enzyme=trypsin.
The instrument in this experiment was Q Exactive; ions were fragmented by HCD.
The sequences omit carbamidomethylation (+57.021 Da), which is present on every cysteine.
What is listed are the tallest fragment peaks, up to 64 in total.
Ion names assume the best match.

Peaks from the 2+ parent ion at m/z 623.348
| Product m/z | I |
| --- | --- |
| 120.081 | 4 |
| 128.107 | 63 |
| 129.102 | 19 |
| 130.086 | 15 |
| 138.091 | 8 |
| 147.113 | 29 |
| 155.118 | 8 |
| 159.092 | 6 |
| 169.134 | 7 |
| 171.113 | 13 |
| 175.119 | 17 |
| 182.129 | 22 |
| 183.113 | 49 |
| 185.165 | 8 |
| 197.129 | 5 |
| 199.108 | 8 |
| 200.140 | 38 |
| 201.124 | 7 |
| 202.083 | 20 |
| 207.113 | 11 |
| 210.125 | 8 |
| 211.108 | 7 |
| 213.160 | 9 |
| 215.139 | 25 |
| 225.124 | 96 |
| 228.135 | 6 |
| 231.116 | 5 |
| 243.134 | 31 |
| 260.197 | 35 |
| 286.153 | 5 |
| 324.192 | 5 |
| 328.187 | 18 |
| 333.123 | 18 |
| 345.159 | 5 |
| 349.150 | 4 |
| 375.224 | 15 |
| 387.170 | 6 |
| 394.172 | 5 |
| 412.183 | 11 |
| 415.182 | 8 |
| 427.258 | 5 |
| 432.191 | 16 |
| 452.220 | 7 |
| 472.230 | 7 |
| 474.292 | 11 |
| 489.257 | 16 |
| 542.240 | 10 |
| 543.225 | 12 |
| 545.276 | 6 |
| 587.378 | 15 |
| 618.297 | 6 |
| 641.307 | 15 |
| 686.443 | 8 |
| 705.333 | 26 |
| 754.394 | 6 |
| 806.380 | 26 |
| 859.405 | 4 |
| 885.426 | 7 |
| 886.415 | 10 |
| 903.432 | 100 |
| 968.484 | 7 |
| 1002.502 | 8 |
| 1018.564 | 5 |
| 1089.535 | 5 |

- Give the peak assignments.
  129.10 -> y1-18; 130.09 -> y1-17; 147.11 -> y1; 200.14 -> a2; 210.13 -> b2-18; 211.11 -> b2-17; 228.14 -> b2; 260.20 -> y2; 328.19 -> int. IVD; 333.12 -> int. SNM; 345.16 -> int. NMV; 375.22 -> y3; 412.18 -> b4-17; 427.26 -> int. VIVD; 432.19 -> int. VSNM; 474.29 -> y4; 542.24 -> b5-18; 543.23 -> b5-17; 587.38 -> y5; 641.31 -> b6-18; 686.44 -> y6; 754.39 -> b7-18; 968.48 -> b9-18; 1018.56 -> y9

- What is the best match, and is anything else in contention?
  QVSNMVIVDIK
Certainty: 99%

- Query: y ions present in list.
  y1, y2, y3, y4, y5, y6 and y9.